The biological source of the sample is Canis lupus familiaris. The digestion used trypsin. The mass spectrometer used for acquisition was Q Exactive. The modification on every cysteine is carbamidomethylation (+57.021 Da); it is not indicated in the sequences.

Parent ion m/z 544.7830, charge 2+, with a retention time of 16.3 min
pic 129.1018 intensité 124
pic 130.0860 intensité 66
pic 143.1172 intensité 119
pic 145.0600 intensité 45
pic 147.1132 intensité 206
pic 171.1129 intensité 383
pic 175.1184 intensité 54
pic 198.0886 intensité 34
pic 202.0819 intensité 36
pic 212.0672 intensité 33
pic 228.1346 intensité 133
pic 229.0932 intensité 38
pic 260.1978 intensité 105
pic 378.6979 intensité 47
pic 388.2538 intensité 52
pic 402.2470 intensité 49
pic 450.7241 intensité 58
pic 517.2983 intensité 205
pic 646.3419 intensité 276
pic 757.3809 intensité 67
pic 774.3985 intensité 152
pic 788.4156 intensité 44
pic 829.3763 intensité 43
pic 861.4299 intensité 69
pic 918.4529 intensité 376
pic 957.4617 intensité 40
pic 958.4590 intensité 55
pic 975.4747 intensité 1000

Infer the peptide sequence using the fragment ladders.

The precursor at m/z 544.7830, charge 2+, has a neutral mass of 1087.551 Da.

y ladder as read from the C-terminus, with water plus a proton (19.018) as the base:
y1 147.1132: +128.0954 = K
y2 260.1978: +113.0846 = L/I
y3 388.2538: +128.0560 = Q
y4 517.2983: +129.0445 = E
y5 646.3419: +129.0436 = E
y6 774.3985: +128.0566 = Q
y7 861.4299: +87.0314 = S
y8 918.4529: +57.0230 = G
y9 975.4747: +57.0218 = G
Taking the last y ion from MH+ leaves 113.08 = L/I

Take a proton (1.007) as the start and read the b series from the N-terminus:
b2 171.1129: +170.1056 = perhaps A + V, or G + L/I (order unknown)
b3 228.1346: +57.0217 = G
b ion 829.3763: +601.2417 = a gap that this step does not resolve
How far from the last b ion to MH+ minus water? 241.17 = perhaps K + L/I (order unknown)

The peptide comes out as LGGSQEEQIK, calculated mass 1087.551 Da. Caveat: nothing in these steps tells L from I.

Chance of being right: 99%
Matched peaks:
mz,ion
129.1018,y1-H2O
130.0860,y1-NH3
143.1172,a2
145.0600,internal GS
147.1132,y1
171.1129,b2
202.0819,internal GGS
228.1346,b3
260.1978,y2
378.6979,y6-H2O^2+
388.2538,y3
450.7241,y8-H2O^2+
517.2983,y4
646.3419,y5
757.3809,y6-NH3
774.3985,y6
829.3763,b8
861.4299,y7
918.4529,y8
957.4617,y9-H2O
975.4747,y9